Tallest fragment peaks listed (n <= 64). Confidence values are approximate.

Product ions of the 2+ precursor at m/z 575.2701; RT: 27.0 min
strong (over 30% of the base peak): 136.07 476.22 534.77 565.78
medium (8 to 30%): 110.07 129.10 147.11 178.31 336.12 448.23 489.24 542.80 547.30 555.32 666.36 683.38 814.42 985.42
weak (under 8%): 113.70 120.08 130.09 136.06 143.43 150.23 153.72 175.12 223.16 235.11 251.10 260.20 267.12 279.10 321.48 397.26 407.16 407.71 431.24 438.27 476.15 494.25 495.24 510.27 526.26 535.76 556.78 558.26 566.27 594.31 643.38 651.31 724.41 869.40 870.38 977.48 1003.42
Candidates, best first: {"GDYMQGTHLK": 0.99}
Modifications: none
Monoisotopic mass: 1148.5284 Da
Precursor error: -2.4 ppm
Bond coverage: 7 of 9
Assigned peaks:
  136.07 Imm-Y
  814.42 y7
  683.38 y6
  336.12 b3
  555.32 y5
  110.07 Imm-H
  147.11 y1
  666.36 y6-NH3
  489.24 y8++
  129.10 y1-H2O
  985.42 b9-H2O
  130.09 y1-NH3
  260.20 y2
  977.48 y8
  1003.42 b9
  397.26 y3
  407.71 y7++

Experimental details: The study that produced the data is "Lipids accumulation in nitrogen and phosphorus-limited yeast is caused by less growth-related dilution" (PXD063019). Species listed for the study: Yarrowia lipolytica and Rhodotorula toruloides. Sample details: strain: IFO0880; material: cells; method: label-free data-dependent acquisition, Orbitrap Fusion Lumos. The peptides result from digestion with trypsin. Fragmentation type: HCD.